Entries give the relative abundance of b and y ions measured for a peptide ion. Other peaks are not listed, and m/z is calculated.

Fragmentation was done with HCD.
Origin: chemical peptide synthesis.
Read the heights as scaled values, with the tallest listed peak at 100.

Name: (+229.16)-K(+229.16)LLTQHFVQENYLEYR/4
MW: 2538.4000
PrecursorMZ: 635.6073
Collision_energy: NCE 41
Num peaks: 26
175.119 16 y1
294.218 4 b1(2+)
338.182 27 y2
350.760 9 b2(2+)
393.925 10 b6(3+)
407.302 18 b3(2+)
442.948 3 b7(3+)
457.826 34 b4(2+)
467.225 7 y3
518.657 1 b9(3+)
521.855 100 b5(2+)
580.309 8 y4
587.428 4 b1
590.384 29 b6(2+)
663.919 5 b7(2+)
700.512 3 b2
713.453 3 b8(2+)
743.372 5 y5
813.596 3 b3
857.415 10 y6
914.644 6 b4
986.458 8 y7
1042.703 9 b5
1114.516 9 y8
1213.585 5 y9
1360.653 1 y10

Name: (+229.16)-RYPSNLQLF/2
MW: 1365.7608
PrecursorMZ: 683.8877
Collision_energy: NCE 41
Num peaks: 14
166.086 36 y1
279.170 11 y2
367.213 11 b4(2+)
386.271 34 b1
424.235 100 b5(2+)
480.777 44 b6(2+)
544.806 76 b7(2+)
549.335 11 b2
601.348 4 b8(2+)
733.419 9 b4
818.441 3 y7
847.462 90 b5
960.546 34 b6
1088.605 23 b7

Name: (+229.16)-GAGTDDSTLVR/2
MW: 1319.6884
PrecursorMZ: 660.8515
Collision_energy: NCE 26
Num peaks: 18
175.119 69 y1
274.187 5 y2
287.192 8 b1
358.229 9 b2
387.271 3 y3
415.250 3 b3
575.351 100 y5
631.325 65 b5
690.378 61 y6
746.352 94 b6
805.405 5 y7
833.384 4 b7
906.453 4 y8
934.432 22 b8
963.474 12 y9
1034.511 7 y10
1047.516 28 b9
1146.584 45 b10

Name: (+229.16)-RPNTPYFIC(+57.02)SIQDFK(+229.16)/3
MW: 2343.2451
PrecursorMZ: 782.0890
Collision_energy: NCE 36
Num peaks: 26
262.176 2 y2(2+)
299.187 2 b3(2+)
349.711 2 b4(2+)
376.276 55 y1
386.271 11 b1
398.237 7 b5(2+)
479.769 44 b6(2+)
523.344 81 y2
553.303 100 b7(2+)
609.845 43 b8(2+)
638.371 61 y3
689.861 48 b9(2+)
698.415 3 b4
733.377 44 b10(2+)
766.430 76 y4
789.919 12 b11(2+)
853.948 10 b12(2+)
879.514 21 y5
911.461 17 b13(2+)
958.531 14 b6
966.546 28 y6
1105.599 31 b7
1126.576 29 y7
1218.683 7 b8
1239.661 4 y8
1465.746 6 b10

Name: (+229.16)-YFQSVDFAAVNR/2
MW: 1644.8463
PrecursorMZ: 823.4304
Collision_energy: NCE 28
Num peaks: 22
175.119 31 y1
289.162 8 y2
388.230 6 y3
393.234 61 b1
459.267 8 y4
530.305 6 y5
540.302 27 b2
668.361 23 b3
677.373 100 y6
755.393 14 b4
792.400 15 y7
854.461 10 b5
891.468 7 y8
969.488 65 b6
978.500 14 y9
1106.559 11 y10
1116.556 6 b7
1187.593 8 b8
1253.627 21 y11
1258.631 9 b9
1357.699 5 b10
1471.742 4 b11

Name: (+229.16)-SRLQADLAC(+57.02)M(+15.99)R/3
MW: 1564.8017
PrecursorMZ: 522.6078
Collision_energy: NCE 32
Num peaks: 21
175.119 15 y1
237.155 6 b2(2+)
277.115 1 y4(2+)
293.697 4 b3(2+)
322.154 1 y2
357.727 4 b4(2+)
393.245 5 b5(2+)
450.759 100 b6(2+)
482.185 6 y3
507.301 13 b7(2+)
542.819 38 b8(2+)
553.222 13 y4
586.387 6 b3
622.835 35 b9(2+)
666.306 22 y5
696.352 8 b10(2+)
781.333 8 y6
852.370 5 y7
900.510 1 b6
980.429 1 y8
1084.631 2 b8